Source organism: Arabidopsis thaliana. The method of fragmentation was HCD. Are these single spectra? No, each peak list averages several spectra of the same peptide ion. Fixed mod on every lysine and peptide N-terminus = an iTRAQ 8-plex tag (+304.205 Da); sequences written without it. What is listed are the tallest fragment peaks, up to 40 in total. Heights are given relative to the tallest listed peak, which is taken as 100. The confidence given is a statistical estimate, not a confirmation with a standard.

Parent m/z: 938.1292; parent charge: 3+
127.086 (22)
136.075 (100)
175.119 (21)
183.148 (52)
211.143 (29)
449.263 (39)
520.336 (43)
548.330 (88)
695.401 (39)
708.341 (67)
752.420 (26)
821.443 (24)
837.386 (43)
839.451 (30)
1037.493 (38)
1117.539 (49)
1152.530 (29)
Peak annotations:
175.119	y1 +R
708.341	y7
837.386	y8 +E
1037.493	y10 +SL
1152.530	y11 +D
449.263	b2 +SG
548.330	b3 +V
695.401	b4 +F
752.420	b5 +G
839.451	b6 +S
1117.539	b8 +YD
821.443	b6-H2O
520.336	a3
183.148	PL-CO internal
211.143	PL internal
136.075	Y immonium
Candidates, best first:
1) SGVFGSYDYGPLLDSLEGNTGFGR [0.90]
Formula: C119[13C]7H186N31[15N]O41 | Calculated monoisotopic mass: 2811.3658 Da | Intensity explained: 97% | Bond coverage: 11 of 23 | Species: Arabidopsis thaliana | Order taken from the database: S1-G2, Y7-D8, Y9-L13, S15-L16, G18-G23